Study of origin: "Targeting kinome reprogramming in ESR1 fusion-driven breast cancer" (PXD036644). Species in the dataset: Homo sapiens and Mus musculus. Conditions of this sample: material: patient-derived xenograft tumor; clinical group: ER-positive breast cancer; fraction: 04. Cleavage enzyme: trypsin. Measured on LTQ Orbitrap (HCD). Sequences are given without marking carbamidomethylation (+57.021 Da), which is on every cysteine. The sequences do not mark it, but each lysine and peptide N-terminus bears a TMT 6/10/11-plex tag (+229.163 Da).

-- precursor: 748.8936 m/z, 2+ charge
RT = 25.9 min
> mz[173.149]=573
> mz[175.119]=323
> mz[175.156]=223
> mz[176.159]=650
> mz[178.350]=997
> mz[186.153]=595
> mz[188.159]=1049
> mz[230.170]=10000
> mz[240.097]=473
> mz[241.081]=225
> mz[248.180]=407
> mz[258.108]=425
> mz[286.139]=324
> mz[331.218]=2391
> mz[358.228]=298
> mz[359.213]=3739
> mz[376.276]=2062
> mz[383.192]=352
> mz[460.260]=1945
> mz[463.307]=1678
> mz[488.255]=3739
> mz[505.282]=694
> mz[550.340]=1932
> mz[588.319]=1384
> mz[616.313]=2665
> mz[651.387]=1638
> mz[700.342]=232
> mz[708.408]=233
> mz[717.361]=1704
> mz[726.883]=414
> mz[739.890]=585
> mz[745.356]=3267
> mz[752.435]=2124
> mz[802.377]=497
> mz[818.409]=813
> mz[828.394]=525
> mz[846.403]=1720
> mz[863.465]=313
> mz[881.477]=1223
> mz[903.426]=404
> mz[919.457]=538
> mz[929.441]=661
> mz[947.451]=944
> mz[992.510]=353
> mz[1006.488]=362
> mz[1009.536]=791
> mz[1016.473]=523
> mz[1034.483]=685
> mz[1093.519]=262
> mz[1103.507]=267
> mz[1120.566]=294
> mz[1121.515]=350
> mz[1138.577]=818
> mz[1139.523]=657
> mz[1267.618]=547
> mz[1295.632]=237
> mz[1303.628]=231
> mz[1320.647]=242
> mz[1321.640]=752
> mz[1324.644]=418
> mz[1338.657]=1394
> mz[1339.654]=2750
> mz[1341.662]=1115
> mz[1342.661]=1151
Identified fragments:
mz,ion
230.170,intact tag
240.097,internal-EQ-H2O
258.108,internal-EQ
331.218,a1
359.213,b1
376.276,y1
460.260,a2
463.307,y2
488.255,b2
550.340,y3
588.319,a3
616.313,b3
651.387,y4
717.361,a4
739.890,parent-H2O^2
745.356,b4
752.435,y5
818.409,a5
828.394,b5-H2O
846.403,b5
863.465,y6-H2O
881.477,y6
919.457,a6
929.441,b6-H2O
947.451,b6
992.510,y7-NH3
1006.488,a7
1009.536,y7
1016.473,b7-H2O
1034.483,b7
1093.519,a8
1103.507,b8-H2O
1120.566,y8-H2O
1121.515,b8
1138.577,y8
Candidate: EEQETTSSK [99%]
Molecular formula: C56[13C]8H107N13[15N]2O25
Calculated monoisotopic mass: 1495.7772 Da
Mass error: -3.0 ppm
Matched intensity: 75%
Bonds covered: 8 of 8
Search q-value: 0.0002